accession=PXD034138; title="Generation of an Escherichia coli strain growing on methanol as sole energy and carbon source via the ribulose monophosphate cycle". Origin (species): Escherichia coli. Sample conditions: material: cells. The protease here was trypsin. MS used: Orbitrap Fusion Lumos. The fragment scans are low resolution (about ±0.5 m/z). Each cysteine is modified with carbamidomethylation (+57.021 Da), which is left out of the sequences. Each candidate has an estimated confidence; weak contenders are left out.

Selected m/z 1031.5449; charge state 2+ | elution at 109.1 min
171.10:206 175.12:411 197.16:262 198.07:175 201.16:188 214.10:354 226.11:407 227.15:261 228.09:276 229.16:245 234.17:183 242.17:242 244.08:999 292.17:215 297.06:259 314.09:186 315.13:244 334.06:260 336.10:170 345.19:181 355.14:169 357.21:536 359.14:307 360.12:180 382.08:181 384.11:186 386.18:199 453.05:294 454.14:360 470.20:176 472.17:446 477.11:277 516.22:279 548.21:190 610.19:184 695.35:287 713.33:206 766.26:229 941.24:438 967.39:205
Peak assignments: y2 +SK (234.17), y4 +DK (477.11), y5 +A (548.21), y7 +AF (766.26), b3 +LDK (357.21), b4 +D (472.17), b6 +QL (713.33), y3-NH3 (345.19), b4-H2O (454.14), a2 (201.16), y6 or b6-H2O (695.35)
Peptide: LDKDQLIAGVQDAFADKSK, 99%
Mass error: +0.5 ppm; Share of listed intensity explained: 28%; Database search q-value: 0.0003; Protein: FKBP-type peptidyl-prolyl cis-trans isomerase FkpA (fkpA, P65765); Protein positions: 74-92; Organism: Escherichia coli; Precursor neutral mass: 2061.075 Da; Order not fixed by the main ion series: L1-K3, Q5-L6, I7-D12, A13-F14, D16-K17, S18-K19